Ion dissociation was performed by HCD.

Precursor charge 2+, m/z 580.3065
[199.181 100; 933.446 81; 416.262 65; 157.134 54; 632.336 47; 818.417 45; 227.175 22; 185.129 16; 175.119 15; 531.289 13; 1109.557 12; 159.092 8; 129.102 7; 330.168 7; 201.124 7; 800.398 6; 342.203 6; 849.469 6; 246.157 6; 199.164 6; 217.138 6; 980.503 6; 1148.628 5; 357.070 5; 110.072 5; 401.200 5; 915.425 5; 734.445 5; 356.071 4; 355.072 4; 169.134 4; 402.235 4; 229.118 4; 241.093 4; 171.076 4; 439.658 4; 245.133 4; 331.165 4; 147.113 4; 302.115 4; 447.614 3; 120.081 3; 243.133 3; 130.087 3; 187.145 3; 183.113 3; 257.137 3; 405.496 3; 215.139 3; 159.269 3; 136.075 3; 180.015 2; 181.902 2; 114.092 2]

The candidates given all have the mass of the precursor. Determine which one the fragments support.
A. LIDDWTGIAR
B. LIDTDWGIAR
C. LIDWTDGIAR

C = LIDWTDGIAR.

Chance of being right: 99%
Ions assigned: int. IA-CO 157.134, imm W 159.092, y1 175.119, int. IA 185.129, a2 199.181, int. ID-CO 201.124, b2 227.175, int. ID 229.118, y2 246.157, int. DW 302.115, b3 342.203, y7-NH3++ 401.200, y4 416.262, y5 531.289, y6 632.336, y7-H2O 800.398, y7 818.417, y8-H2O 915.425, y8 933.446